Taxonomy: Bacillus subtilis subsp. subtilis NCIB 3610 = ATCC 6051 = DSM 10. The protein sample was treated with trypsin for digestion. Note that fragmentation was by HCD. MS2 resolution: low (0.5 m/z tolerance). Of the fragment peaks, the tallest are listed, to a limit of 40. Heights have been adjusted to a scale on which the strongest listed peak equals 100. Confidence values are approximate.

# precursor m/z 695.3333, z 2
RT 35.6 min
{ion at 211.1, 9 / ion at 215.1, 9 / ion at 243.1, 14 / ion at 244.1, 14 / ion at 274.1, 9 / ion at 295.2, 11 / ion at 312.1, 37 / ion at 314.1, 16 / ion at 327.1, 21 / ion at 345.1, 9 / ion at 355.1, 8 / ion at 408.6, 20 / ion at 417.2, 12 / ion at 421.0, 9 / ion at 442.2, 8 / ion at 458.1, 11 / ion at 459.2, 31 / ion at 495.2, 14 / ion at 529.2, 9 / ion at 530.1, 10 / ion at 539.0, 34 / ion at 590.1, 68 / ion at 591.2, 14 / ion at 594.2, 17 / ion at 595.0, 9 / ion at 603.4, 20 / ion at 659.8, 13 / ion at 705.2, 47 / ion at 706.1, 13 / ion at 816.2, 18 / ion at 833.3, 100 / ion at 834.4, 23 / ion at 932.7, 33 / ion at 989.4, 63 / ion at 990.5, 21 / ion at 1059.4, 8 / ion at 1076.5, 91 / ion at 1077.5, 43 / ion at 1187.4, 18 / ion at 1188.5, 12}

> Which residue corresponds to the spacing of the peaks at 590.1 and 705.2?
The gap amounts to 115.1; the matching residue is aspartate (D) at residue mass 115.0.

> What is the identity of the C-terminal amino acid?
Arginine, R.

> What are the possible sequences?
* ALESGVQDMFHR (almost certain, 99%)

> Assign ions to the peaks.
312.1	y2
314.1	b3
417.2	y6²⁺
442.2	y3-NH3
458.1	b5
459.2	y3
495.2	y8²⁺
529.2	a6
539.0	y9²⁺
590.1	y4
591.2	y4 M+1
594.2	y10-H2O²⁺
603.4	y10²⁺
659.8	y11²⁺
705.2	y5
706.1	y5 M+1
816.2	y6-NH3
833.3	y6
834.4	y6 M+1
989.4	y8
990.5	y8 M+1
1059.4	y9-NH3
1076.5	y9
1077.5	y9 M+1
1187.4	y10-H2O or a11

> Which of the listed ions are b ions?
b3 and b5.

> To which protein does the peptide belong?
ComE operon protein 4 (comER, P39696), residues 240 to 251.

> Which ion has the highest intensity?
Ion: y6. m/z: 833.3. Corresponds to the last 6 residues (QDMFHR), charge 1+.

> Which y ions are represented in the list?
y2, y3, y4, y5, y6, y8, y9, y10 and y11.